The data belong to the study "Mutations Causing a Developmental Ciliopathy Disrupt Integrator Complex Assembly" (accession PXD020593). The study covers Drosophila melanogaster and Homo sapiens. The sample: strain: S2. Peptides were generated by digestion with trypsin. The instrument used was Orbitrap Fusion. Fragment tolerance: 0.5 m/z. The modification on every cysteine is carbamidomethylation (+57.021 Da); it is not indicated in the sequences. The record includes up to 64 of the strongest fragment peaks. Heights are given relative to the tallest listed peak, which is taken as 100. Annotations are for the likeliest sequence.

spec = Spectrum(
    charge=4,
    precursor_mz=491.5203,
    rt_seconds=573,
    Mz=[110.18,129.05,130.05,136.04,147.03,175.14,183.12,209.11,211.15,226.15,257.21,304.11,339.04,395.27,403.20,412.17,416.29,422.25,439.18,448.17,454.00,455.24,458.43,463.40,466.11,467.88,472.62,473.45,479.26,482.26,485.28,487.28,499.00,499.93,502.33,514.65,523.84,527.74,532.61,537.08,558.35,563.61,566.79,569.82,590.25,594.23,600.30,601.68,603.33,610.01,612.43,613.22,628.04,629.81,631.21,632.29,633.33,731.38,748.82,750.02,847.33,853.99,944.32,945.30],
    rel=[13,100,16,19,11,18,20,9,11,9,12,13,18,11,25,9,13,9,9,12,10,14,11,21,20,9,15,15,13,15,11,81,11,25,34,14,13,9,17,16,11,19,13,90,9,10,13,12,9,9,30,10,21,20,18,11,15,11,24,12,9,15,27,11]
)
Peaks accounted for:
110.18  imm. H
129.05  b2++
175.14  y1
257.21  b2
304.11  y2
403.20  y3
472.62  y8++
485.28  y4-NH3
487.28  prec-H2O++++
502.33  y4
537.08  y9++
569.82  y15+++
594.23  y10++
612.43  y16+++
629.81  y11++
631.21  y5
731.38  b13++
748.82  y13++
847.33  y7
853.99  y15++
944.32  y8
945.30  y8 iso1
Match: KKPITHADKPSEEVVER (99%)
Calculated mass: 1962.0534 Da; Matched intensity: 52%; Backbone bonds with an ion: 13 of 16; Species: Drosophila melanogaster